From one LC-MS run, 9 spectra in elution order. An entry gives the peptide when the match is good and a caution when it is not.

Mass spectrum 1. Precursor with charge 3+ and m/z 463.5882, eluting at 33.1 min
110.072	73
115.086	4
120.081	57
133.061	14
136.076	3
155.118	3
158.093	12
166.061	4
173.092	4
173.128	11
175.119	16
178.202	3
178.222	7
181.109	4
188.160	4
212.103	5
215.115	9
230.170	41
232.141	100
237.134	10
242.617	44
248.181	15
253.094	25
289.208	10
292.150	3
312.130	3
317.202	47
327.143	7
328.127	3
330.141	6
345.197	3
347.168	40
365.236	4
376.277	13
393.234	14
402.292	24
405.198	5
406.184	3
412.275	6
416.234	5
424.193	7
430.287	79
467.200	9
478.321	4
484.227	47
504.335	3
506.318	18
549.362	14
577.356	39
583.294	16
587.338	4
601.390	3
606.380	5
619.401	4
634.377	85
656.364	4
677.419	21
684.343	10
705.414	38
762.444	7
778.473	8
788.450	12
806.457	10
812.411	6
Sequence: (+229.16)-SLFGATVHDGR, near certain
Interpreted peaks: y1 = 175.119, y2 = 232.141, y3 = 347.168, y4 = 484.227, y4 2+ = 242.617, y5 = 583.294, y5 2+ = 292.150, y6 = 684.343, b1 = 317.202, b2 = 430.287, b3 = 577.356, b4 = 634.377, b5 = 705.414, b6 = 806.457, y1-NH3 = 158.093, y2-NH3 = 215.115, y3-NH3 = 330.141, y4-NH3 = 467.200, b2-H2O = 412.275, b6-H2O = 788.450, a1 = 289.208, a2 = 402.292, a3 = 549.362, a4 = 606.380, a5 = 677.419, internal AT = 173.092, internal VH = 237.134, internal HD = 253.094, immonium H = 110.072, immonium F = 120.081, cleaved tag = 230.170

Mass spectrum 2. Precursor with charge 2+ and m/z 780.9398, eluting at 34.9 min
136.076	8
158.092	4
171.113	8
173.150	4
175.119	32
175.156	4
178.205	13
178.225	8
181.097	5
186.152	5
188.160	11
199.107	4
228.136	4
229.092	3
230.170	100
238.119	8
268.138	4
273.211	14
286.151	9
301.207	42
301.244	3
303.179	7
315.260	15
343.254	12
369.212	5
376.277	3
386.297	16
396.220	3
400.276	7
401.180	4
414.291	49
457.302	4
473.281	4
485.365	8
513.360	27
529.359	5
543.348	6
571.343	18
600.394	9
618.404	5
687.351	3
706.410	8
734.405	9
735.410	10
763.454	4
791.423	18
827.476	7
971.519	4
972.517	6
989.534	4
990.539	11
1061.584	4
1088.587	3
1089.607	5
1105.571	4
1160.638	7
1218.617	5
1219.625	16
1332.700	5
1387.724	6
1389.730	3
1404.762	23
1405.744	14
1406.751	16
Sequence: (+229.16)-LGGNYGPTVAVQR, near certain
Interpreted peaks: y1 = 175.119, y2 = 303.179, y4 = 473.281, y8 = 827.476, y9 = 990.539, y12 = 1218.617, b1 = 343.254, b2 = 400.276, b3 = 457.302, b4 = 571.343, b5 = 734.405, b6 = 791.423, b8 = 989.534, b9 = 1088.587, y1-NH3 = 158.092, y2-NH3 = 286.151, b8-H2O = 971.519, b8-NH3 = 972.517, a1 = 315.260, a4 = 543.348, a5 = 706.410, internal GGN = 229.092, internal PTVA = 369.212, immonium Y = 136.076, cleaved tag = 230.170

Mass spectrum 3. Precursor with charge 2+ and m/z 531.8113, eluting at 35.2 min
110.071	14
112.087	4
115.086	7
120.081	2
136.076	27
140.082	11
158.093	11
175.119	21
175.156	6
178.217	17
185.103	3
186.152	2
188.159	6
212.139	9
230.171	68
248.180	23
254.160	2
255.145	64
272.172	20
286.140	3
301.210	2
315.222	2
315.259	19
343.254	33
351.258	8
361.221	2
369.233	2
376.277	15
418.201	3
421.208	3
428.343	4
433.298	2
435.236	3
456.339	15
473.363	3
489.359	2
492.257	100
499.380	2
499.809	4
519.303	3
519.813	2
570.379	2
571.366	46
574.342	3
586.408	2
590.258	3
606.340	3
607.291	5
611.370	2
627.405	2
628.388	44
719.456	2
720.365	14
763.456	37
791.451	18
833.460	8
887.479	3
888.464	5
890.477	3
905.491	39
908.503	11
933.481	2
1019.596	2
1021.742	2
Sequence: (+229.16)-LLDGYPR, likely
Interpreted peaks: y1 = 175.119, y2 = 272.172, y3 = 435.236, y4 = 492.257, y6 = 720.365, b1 = 343.254, b2 = 456.339, b3 = 571.366, b4 = 628.388, b5 = 791.451, y1-NH3 = 158.093, y2-H2O = 254.160, y2-NH3 = 255.145, y5-NH3 = 590.258, a1 = 315.259, a2 = 428.343, a5 = 763.456, internal LDG = 286.140, immonium R-NH3 = 112.087, immonium Y = 136.076, cleaved tag = 230.171

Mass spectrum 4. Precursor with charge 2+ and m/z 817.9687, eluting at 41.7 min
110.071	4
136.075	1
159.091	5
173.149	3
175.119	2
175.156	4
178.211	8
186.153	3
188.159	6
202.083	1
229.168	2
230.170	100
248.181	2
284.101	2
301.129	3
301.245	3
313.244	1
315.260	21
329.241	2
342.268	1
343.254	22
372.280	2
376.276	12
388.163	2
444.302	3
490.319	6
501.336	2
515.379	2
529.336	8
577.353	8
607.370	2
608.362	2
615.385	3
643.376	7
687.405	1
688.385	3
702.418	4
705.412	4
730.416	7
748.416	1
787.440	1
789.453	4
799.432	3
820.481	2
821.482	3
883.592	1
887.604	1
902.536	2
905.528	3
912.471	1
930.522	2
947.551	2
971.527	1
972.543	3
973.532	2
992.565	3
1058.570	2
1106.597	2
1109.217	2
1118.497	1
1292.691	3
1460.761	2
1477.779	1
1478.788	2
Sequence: (+229.16)-IWNSSLQSNK(+229.16), near certain
Interpreted peaks: y1 = 376.276, y2 = 490.319, y3 = 577.353, y4 = 705.412, y6 = 905.528, y7 = 992.565, y8 = 1106.597, y9 = 1292.691, b1 = 343.254, b2 = 529.336, b3 = 643.376, b4 = 730.416, b6 = 930.522, b7 = 1058.570, y4-H2O = 687.405, y4-NH3 = 688.385, b5-H2O = 799.432, a1 = 315.260, a2 = 501.336, a3 = 615.385, a4 = 702.418, a6 = 902.536, internal WNS = 388.163, immonium W = 159.091, cleaved tag = 230.170

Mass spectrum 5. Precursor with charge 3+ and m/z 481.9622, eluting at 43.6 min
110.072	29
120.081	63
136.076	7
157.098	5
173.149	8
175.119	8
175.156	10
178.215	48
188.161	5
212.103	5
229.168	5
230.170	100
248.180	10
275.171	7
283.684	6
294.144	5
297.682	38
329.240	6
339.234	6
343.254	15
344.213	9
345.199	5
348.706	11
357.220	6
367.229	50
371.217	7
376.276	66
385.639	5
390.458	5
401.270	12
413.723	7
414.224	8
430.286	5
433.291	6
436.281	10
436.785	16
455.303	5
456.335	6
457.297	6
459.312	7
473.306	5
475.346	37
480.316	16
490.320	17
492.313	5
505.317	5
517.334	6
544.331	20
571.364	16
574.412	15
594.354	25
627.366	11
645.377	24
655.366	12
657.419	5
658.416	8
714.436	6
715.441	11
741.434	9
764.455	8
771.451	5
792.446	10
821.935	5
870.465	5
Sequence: (+229.16)-HINFEVVK(+229.16), near certain
Interpreted peaks: y1 = 376.276, y2 = 475.346, y3 = 574.412, b1 = 367.229, b2 = 480.316, b3 = 594.354, b3 2+ = 297.682, b4 = 741.434, b4 2+ = 371.217, b5 = 870.465, a1 = 339.234, immonium H = 110.072, immonium F = 120.081, cleaved tag = 230.170

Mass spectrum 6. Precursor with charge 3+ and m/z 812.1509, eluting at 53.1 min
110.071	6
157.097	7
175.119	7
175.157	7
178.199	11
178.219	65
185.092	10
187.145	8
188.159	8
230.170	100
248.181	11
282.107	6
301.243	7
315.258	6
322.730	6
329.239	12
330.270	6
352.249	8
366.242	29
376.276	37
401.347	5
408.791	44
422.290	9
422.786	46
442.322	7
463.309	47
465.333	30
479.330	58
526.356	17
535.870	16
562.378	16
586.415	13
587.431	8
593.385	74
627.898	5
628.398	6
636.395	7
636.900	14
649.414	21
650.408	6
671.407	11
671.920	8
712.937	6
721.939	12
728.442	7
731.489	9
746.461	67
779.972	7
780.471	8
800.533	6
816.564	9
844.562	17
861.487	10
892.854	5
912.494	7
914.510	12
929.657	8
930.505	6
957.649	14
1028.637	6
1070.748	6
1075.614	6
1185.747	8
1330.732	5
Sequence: (+229.16)-K(+229.16)GSLLIDSSTIDPSVSK(+229.16), near certain
Interpreted peaks: y1 = 376.276, y2 = 463.309, y3 = 562.378, y4 = 649.414, y5 = 746.461, y6 = 861.487, y8 = 1075.614, b1 = 587.431, b2 2+ = 322.730, b3 = 731.489, b3 2+ = 366.242, b4 = 844.562, b4 2+ = 422.786, b5 = 957.649, b5 2+ = 479.330, b6 = 1070.748, b6 2+ = 535.870, b7 = 1185.747, b7 2+ = 593.385, b8 2+ = 636.900, y5-H2O = 728.442, b8-H2O 2+ = 627.898, b9-H2O 2+ = 671.407, b10-H2O 2+ = 721.939, a5 = 929.657, internal PS-CO = 157.097, internal PS = 185.092, cleaved tag = 230.170, b8-H2O 2+ isotope = 628.398

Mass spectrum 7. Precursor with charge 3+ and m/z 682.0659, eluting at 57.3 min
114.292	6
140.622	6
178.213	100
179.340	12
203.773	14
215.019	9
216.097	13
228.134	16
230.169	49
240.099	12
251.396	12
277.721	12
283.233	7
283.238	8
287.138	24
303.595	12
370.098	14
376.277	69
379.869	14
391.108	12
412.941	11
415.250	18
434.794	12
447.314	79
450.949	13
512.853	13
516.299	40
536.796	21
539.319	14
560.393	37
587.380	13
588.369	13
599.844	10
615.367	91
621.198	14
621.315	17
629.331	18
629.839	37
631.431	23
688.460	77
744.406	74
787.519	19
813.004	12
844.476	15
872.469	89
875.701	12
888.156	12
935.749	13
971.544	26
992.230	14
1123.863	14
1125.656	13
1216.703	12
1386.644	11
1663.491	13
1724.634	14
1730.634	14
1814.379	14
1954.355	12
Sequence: (+229.16)-GQTVEQVTNAVGALAK(+229.16), near certain
Interpreted peaks: y1 = 376.277, y2 = 447.314, y3 = 560.393, y4 = 631.431, y5 = 688.460, y6 = 787.519, b2 = 415.250, b3 = 516.299, b4 = 615.367, b5 = 744.406, b6 = 872.469, b7 = 971.544, a6 = 844.476, internal TN = 216.097, internal QV = 228.134, cleaved tag = 230.169

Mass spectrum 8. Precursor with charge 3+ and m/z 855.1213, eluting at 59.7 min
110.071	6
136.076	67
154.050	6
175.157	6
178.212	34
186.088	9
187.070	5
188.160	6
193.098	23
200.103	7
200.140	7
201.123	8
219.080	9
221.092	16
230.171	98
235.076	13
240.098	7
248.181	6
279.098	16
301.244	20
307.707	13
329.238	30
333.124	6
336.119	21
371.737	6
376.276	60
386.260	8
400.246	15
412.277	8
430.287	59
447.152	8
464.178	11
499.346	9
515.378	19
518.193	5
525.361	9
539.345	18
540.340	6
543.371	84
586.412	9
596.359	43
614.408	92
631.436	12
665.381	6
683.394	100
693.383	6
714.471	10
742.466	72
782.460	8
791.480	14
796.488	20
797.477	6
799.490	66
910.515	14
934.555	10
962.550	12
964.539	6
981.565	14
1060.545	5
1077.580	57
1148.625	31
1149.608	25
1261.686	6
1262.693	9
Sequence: (+229.16)-VTIAQGYDALSSM(+15.99)ANISGYK(+229.16), near certain
Interpreted peaks: y1 = 376.276, y2 = 539.345, y3 = 596.359, y4 = 683.394, y5 = 796.488, y6 = 910.515, y7 = 981.565, b1 = 329.238, b2 = 430.287, b3 = 543.371, b4 = 614.408, b5 = 742.466, b6 = 799.490, b7 = 962.550, b8 = 1077.580, b9 = 1148.625, b10 = 1261.686, y4-H2O = 665.381, y7-NH3 = 964.539, b2-H2O = 412.277, b3-H2O = 525.361, b6-NH3 = 782.460, b8-NH3 = 1060.545, a1 = 301.244, a3 = 515.378, a4 = 586.412, a5 = 714.471, a7 = 934.555, internal QG = 186.088, internal DA = 187.070, internal GY-CO = 193.098, internal AQ = 200.103, internal LS = 201.123, internal M(+15.99)A = 219.080, internal GY = 221.092, internal SM(+15.99) = 235.076, internal YD = 279.098, internal M(+15.99)AN = 333.124, internal GYD = 336.119, internal QGYD = 464.178, immonium Y = 136.076, cleaved tag = 230.171, b10 isotope = 1262.693

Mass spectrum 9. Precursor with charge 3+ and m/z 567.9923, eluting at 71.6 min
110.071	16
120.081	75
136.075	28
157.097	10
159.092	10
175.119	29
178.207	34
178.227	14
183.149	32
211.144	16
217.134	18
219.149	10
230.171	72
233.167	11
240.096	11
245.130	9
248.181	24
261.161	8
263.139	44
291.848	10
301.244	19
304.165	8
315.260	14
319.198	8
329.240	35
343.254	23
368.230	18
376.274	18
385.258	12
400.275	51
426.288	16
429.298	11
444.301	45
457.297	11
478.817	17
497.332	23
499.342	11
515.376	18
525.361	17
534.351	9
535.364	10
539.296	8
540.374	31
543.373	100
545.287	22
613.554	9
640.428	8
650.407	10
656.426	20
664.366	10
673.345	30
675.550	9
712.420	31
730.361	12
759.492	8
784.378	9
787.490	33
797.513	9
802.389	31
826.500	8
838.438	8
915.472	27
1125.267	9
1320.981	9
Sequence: (+229.16)-ITVPFLEQC(+57.02)PIR, near certain
Interpreted peaks: y1 = 175.119, y3 = 385.258, y4 = 545.287, y5 = 673.345, y6 = 802.389, y7 = 915.472, b1 = 343.254, b2 = 444.301, b3 = 543.373, b4 = 640.428, b5 = 787.490, y3-NH3 = 368.230, y6-H2O = 784.378, b2-H2O = 426.288, b3-H2O = 525.361, a1 = 315.260, a3 = 515.376, a5 = 759.492, immonium F = 120.081, cleaved tag = 230.171

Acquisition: The sample was taken from Mus musculus. Sample details: run type: fraction series; material: soleus muscle. The protease here was trypsin. Instrument and fragmentation method: LTQ Orbitrap Elite, HCD.